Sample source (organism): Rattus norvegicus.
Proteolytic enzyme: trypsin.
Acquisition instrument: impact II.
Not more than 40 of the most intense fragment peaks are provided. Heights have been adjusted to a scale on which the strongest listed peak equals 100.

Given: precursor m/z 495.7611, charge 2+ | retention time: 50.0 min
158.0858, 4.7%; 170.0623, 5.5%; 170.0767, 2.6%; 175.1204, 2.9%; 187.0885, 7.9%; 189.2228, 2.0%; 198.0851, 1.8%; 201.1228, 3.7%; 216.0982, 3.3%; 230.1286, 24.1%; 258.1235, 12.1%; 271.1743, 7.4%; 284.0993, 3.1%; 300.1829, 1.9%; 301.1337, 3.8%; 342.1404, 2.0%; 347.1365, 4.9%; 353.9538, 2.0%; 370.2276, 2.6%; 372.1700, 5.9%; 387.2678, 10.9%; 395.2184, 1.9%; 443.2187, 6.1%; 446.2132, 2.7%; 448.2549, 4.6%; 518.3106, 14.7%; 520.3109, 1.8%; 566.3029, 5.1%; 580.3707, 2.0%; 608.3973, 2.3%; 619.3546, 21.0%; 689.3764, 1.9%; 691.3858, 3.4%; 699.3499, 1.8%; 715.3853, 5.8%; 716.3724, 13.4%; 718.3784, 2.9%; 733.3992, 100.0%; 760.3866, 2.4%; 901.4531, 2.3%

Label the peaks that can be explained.
175.12 (y1), 198.09 (internal-NT-H2O), 216.10 (internal-NT), 230.13 (a2), 258.12 (b2), 271.17 (y2-NH3), 347.14 (internal-NTM), 372.17 (b3), 387.27 (y3), 518.31 (y4), 619.35 (y5), 715.39 (y6-H2O), 716.37 (y6-NH3), 733.40 (y6)

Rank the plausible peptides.
AWNTMVLR 99%

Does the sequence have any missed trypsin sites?
No, none.

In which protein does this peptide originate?
Glycogen phosphorylase, liver form (Pygl, P09811), residues 797 to 804.

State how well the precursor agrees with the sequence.
The calculated m/z equals 495.7631; accordingly, the error equals -4.1 ppm.